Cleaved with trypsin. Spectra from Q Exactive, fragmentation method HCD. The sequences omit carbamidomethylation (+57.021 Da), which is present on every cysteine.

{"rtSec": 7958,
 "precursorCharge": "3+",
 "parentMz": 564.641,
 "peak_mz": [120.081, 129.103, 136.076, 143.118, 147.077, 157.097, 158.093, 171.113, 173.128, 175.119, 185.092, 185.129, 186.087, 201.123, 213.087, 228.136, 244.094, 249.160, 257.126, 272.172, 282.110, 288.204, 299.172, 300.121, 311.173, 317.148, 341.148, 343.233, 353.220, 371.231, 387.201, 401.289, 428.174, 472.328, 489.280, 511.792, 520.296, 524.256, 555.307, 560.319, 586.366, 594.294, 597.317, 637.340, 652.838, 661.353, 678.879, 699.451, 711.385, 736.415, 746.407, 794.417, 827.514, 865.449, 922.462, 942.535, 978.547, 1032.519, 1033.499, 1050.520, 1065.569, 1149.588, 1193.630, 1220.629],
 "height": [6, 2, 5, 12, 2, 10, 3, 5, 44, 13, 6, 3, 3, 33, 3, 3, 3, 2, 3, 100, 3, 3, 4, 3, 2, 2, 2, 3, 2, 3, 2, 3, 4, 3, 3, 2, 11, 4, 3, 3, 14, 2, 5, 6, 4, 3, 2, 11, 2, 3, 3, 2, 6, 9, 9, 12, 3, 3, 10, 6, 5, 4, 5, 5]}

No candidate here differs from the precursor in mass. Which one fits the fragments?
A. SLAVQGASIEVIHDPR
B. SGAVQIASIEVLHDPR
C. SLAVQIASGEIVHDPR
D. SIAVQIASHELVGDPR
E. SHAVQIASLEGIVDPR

A fits best.

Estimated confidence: 0.99
Marked peaks:
143.118  int AV-CO
158.093  y1-NH3
171.113  int AV
173.128  a2
175.119  y1
185.092  int DP-CO
185.129  int LA
186.087  int QG
201.123  b2
213.087  int DP
228.136  int VQ
257.126  int QGA
272.172  y2
299.172  int AVQ
343.233  a4
353.220  b4-H2O
371.231  b4
387.201  y3
524.256  y4
597.317  y11^2
637.340  y5
652.838  y12-NH3^2
661.353  y12^2
736.415  y6
746.407  y14^2
794.417  y15-NH3^2
865.449  y7
978.547  y8
1065.569  y9
1193.630  y11